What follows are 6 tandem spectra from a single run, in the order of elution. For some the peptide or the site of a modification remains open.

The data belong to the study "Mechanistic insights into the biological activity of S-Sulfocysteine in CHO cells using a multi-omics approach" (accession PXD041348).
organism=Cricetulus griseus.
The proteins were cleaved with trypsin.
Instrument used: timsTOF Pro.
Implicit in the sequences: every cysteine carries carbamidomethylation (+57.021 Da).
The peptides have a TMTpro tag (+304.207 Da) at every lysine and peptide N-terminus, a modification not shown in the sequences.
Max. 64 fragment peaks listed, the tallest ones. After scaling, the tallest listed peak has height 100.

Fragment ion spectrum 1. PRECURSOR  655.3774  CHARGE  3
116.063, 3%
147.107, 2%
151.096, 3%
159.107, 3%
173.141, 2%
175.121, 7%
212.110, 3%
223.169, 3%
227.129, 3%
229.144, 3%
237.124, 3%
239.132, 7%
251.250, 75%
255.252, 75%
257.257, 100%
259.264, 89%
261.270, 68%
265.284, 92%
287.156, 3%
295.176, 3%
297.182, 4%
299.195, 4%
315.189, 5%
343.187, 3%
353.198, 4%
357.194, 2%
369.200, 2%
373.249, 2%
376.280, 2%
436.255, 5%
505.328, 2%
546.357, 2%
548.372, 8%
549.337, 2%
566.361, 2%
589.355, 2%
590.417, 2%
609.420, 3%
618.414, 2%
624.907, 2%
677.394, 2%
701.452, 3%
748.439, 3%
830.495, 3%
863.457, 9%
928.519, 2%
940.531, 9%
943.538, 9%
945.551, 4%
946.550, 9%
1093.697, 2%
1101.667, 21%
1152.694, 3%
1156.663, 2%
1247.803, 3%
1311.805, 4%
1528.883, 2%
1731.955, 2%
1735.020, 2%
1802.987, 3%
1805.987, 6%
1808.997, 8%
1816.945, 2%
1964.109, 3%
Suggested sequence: MLQADPNKVSPR
Match confidence: highly likely
From protein: RNA-splicing ligase RtcB homolog (Rtcb, A0A061IPK2) | Neutral mass: 1963.110 Da
Peak identities: 175.121 [y1]; 436.255 [b1]; 549.337 [b2]; 677.394 [b3]; 748.439 [b4]; 863.457 [b5]; 1101.667 [y7]; 1528.883 [y11]

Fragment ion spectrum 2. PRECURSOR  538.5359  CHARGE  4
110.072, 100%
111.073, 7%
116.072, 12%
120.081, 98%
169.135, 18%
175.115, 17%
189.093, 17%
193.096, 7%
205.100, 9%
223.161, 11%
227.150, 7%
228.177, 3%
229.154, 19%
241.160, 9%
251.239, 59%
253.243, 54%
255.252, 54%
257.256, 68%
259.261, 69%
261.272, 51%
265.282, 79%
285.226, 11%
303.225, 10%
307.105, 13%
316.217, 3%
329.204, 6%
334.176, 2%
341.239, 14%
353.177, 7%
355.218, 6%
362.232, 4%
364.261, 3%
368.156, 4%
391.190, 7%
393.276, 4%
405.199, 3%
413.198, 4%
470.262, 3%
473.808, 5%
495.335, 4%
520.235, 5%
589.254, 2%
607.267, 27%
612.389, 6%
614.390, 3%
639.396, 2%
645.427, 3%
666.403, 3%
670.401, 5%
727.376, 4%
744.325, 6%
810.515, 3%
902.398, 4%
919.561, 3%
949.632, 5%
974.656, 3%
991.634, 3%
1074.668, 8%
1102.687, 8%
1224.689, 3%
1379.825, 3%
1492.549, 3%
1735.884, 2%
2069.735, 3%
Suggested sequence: GLRPVFQFGTHSESER
Match confidence: almost certain
Neutral mass: 2150.114 Da
Peak identities: 110.072 [imm(H)]; 120.081 [imm(F)]; 316.217 [b3++]; 362.232 [b1]; 391.190 [y3]; 520.235 [y4]; 589.254 [y10++]; 607.267 [y5]; 614.390 [b3-NH3]; 744.325 [y6]; 810.515 [b5-NH3]; 902.398 [y8]; 1074.668 [a7]; 1102.687 [b7]

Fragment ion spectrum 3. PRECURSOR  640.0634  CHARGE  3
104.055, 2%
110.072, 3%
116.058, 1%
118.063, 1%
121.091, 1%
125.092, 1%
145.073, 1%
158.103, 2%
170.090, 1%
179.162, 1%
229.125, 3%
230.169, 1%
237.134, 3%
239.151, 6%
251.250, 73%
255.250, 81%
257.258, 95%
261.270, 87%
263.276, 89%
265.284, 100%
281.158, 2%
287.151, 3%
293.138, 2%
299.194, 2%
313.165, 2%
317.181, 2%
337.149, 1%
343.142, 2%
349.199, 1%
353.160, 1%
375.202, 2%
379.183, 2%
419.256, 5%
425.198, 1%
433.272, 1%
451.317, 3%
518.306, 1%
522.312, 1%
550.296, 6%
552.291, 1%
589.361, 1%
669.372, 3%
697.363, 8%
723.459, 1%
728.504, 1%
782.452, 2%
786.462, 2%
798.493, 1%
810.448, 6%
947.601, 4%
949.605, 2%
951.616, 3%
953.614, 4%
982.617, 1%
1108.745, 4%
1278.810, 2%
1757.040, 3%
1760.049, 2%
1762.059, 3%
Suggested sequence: NMFLPQKK
Match confidence: highly likely
Neutral mass: 1917.168 Da
Peak identities: 419.256 [b1]; 451.317 [y1]; 550.296 [b2]; 669.372 [a3]; 697.363 [b3]; 782.452 [a4]; 810.448 [b4]

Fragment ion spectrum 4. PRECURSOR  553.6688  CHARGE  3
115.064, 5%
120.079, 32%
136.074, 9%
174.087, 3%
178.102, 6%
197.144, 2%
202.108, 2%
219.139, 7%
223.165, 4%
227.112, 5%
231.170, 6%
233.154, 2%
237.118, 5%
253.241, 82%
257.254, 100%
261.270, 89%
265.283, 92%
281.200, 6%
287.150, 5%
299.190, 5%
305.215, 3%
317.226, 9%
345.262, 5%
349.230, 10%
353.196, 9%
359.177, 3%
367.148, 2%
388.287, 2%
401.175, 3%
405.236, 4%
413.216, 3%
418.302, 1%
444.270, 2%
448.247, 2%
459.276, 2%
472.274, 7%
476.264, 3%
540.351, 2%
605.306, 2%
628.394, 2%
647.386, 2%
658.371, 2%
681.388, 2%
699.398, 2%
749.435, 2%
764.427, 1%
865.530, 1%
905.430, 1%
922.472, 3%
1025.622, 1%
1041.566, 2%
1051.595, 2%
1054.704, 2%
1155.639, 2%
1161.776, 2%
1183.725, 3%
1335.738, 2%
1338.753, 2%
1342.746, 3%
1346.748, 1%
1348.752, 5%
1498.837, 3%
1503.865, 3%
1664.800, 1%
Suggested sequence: KIGFEAVMR
Match confidence: highly likely
Neutral mass: 1657.985 Da
Peak identities: 120.079 [imm(F)]; 305.215 [whole tag]; 476.264 [y4]; 605.306 [y5]; 922.472 [y8]; 1054.704 [b4]; 1183.725 [b5]

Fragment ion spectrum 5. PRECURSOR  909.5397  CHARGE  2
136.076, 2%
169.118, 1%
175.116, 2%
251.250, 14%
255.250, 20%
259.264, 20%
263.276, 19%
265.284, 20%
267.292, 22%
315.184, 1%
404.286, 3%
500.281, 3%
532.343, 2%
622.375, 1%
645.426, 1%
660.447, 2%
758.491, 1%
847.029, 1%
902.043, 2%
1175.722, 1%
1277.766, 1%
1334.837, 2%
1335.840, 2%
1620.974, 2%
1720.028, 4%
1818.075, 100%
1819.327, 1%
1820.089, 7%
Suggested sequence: IQLVAVNYIPEVR
Match confidence: about even
Not ruled out: VQILIRDCQVIR with an M+1 precursor (less likely)
Neutral mass: 1817.065 Da
Peak identities (best match): 136.076 [imm(Y)]; 175.116 [y1]; 500.281 [y4]; 1818.075 [parent]

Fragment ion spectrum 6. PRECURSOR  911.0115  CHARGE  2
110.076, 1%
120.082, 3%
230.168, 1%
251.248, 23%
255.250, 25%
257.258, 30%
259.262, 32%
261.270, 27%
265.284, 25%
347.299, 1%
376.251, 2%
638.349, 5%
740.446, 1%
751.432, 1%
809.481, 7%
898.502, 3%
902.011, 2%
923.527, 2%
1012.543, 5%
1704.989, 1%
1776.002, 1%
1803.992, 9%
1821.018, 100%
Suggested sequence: AFDLFNPNFK
Match confidence: highly likely
From protein: Small ribosomal subunit protein mS23 (Mrps23, G3H1E0) | Neutral mass: 1820.008 Da
Peak identities: 120.082 [imm(F)]; 376.251 [b1]; 638.349 [b3]; 751.432 [b4]; 809.481 [y4]; 898.502 [b5]; 902.011 [parent-H2O++]; 923.527 [y5]; 1012.543 [b6]; 1821.018 [parent]